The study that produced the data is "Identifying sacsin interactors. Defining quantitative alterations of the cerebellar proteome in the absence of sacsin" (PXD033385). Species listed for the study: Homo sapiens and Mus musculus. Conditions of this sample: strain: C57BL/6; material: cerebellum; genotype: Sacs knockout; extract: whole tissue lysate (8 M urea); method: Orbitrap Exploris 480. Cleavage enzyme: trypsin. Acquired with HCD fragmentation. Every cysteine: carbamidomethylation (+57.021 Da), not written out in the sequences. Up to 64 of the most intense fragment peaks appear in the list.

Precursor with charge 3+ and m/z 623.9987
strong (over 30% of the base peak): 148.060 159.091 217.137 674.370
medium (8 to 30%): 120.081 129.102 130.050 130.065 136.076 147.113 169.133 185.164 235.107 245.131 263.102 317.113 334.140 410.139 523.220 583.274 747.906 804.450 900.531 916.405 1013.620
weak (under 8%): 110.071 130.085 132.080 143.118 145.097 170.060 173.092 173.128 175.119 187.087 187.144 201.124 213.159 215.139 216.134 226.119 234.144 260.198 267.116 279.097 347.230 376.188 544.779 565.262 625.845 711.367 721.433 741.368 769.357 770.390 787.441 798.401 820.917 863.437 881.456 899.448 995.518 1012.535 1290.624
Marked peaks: imm H = 110.071, imm F = 120.081, y1-H2O = 129.102, y1-NH3 = 130.085, y1 = 147.113, int. PGA = 226.119, a2 = 235.107, y2 = 260.198, b2 = 263.102, b3 = 376.188, y11++ = 625.845, y12++ = 674.370, y13++ = 747.906, b13++ = 770.390, y14++ = 804.450
Putative IDs:
- DFLFPHLREETPGALK (strong, 90%)
Chemical formula: C87H132N22O24; Calculated mass: 1868.9785 Da; Precursor error: -2.3 ppm; Share of listed intensity explained: 25%; Protein's organism: Mus musculus; Precursor neutral mass: 1868.974 Da